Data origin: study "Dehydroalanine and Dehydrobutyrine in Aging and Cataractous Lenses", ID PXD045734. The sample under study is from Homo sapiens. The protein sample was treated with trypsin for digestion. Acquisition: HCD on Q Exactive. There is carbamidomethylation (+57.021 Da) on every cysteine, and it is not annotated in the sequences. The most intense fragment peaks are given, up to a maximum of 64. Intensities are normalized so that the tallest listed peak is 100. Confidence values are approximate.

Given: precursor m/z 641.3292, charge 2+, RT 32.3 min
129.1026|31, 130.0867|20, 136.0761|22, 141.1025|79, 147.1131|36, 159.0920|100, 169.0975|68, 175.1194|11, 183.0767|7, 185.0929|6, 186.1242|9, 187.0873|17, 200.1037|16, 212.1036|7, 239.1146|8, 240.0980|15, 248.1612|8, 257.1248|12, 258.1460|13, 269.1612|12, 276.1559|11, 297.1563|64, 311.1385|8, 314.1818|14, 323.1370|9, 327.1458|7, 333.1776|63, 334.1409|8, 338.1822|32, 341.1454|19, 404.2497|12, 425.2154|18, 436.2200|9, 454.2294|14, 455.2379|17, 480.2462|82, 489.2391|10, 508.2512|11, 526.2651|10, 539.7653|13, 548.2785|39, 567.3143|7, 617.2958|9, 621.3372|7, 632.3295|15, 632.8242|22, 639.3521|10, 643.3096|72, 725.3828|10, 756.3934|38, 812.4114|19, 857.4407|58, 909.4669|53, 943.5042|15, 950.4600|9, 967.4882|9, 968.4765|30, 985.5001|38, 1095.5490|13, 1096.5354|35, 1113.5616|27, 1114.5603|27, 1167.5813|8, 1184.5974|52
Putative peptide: PAQQTLYFGEK (confidence 99%)
Calculated monoisotopic mass: 1280.6401 Da; Mass error: +2.9 ppm; Explained intensity: 68%; Cleavages seen: 10 of 10; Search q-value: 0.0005; Neutral mass: 1280.644 Da; Termini: one end was not made by the enzyme
Ions assigned: 480.2462 (y4); 141.1025 (a2); 643.3096 (y5); 169.0975 (b2); 297.1563 (b3); 333.1776 (y3); 857.4407 (y7); 1184.5974 (y10); 548.2785 (y9-H2O(2+)); 985.5001 (y8); 756.3934 (y6); 147.1131 (y1); 1096.5354 (y9-NH3); 129.1026 (y1-H2O); 968.4765 (y8-NH3); 1114.5603 (y9 iso1); 1113.5616 (y9); 136.0761 (Y immonium); 130.0867 (y1-NH3); 425.2154 (b4); 200.1037 (internal-AQ); 632.3295 (precursor-H2O(2+)); 258.1460 (y2-H2O); 1095.5490 (y9-H2O); 257.1248 (internal-QQ); 269.1612 (a3); 276.1559 (y2); 508.2512 (b5-H2O); 526.2651 (b5); 639.3521 (b6); 967.4882 (y8-H2O); 334.1409 (internal-FGE); 311.1385 (internal-YF); 1167.5813 (y10-NH3); 621.3372 (b6-H2O)